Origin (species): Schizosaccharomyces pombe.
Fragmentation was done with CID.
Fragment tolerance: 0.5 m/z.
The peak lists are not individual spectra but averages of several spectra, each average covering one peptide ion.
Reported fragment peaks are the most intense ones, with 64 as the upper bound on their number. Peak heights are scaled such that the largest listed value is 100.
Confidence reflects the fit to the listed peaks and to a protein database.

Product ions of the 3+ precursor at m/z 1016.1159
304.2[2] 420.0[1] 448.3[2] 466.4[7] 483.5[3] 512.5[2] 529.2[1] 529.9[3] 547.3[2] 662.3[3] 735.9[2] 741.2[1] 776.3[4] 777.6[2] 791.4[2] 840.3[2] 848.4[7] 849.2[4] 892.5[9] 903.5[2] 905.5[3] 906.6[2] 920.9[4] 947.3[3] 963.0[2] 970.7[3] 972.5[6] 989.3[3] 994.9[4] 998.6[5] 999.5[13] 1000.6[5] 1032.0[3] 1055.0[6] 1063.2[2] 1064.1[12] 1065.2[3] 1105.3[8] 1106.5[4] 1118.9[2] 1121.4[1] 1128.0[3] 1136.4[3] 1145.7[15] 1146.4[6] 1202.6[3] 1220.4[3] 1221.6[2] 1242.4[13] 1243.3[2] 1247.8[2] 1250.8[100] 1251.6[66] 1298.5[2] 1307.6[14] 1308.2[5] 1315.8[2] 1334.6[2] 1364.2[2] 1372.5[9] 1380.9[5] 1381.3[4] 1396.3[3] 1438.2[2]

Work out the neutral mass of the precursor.
Subtract 1.00728 from the m/z and multiply the result by 3: 3045.326 Da.

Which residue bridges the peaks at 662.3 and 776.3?
Subtraction gives 114.0, which matches the residue mass of asparagine (N) (114.0).

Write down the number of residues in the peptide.
The peptide is 26 residues long.

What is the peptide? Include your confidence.
NGDM(ox)LPLYESQSPQHLDSLENENDER
Conf.: high, 99%

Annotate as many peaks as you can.
304.2: y2 | 547.3: b5 | 662.3: y5 | 735.9: y12²⁺ | 776.3: y6 | 999.5: y17²⁺ | 1064.1: y18²⁺ | 1105.3: y9 | 1106.5: y9+i | 1145.7: y19²⁺ | 1220.4: y10 | 1221.6: y10+i | 1242.4: y21-NH3²⁺ | 1250.8: y21²⁺ | 1307.6: y22²⁺ | 1372.5: b24²⁺ | 1380.9: y23²⁺